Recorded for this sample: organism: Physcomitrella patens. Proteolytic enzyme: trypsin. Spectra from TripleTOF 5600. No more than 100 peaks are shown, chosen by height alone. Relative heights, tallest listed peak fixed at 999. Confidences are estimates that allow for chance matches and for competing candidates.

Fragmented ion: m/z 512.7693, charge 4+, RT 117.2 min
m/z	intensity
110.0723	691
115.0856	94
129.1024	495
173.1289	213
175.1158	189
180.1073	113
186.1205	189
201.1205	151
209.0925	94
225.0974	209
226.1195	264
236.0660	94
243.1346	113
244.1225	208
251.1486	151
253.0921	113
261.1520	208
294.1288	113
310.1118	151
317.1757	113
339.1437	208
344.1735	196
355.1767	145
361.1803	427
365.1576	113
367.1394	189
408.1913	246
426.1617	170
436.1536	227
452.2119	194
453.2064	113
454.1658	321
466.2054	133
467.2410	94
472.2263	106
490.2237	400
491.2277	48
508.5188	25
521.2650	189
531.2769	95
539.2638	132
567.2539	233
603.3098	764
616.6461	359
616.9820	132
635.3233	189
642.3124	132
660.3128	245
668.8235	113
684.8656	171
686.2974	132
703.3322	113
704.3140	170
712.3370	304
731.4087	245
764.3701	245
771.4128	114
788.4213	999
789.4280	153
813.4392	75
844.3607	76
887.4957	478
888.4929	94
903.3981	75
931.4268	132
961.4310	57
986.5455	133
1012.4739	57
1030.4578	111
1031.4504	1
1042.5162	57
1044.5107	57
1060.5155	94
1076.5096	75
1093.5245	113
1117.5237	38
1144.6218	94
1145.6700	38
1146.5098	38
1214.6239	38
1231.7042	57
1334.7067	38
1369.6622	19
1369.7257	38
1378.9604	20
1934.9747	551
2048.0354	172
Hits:
1) LSGGDHIHSGTVVGKLEGER (99%)
Modifications: none
Formula: C86H142N28O30
Theoretical neutral mass: 2047.0447 Da
Share of listed intensity explained: 52%
Order not shown by the fragments: G3-H6, H8-S9, G18-E19
What each peak is: immonium H at 110.0723; a_2 at 173.1289; y_1 at 175.1158; internal GK at 186.1205; b_2 at 201.1205; internal HS at 225.0974; internal LE at 243.1346; internal HI at 251.1486; internal DH at 253.0921; internal GDH at 310.1118; y_3 at 361.1803; b_10-H2O++ at 472.2263; y_4 at 490.2237; y_4 iso1 at 491.2277; prec-NH3++++ at 508.5188; b_6 at 567.2539; y_5 at 603.3098; y_18+++ at 616.6461; y_18+++ iso1 at 616.9820; y_13++ at 684.8656; y_6 at 731.4087; y_7-NH3 at 771.4128; y_7 at 788.4213; y_7 iso1 at 789.4280; y_8 at 887.4957; y_8 iso1 at 888.4929; b_10 at 961.4310; y_9 at 986.5455; y_11 at 1144.6218; y_12-NH3 at 1214.6239; y_19 at 1934.9747; prec at 2048.0354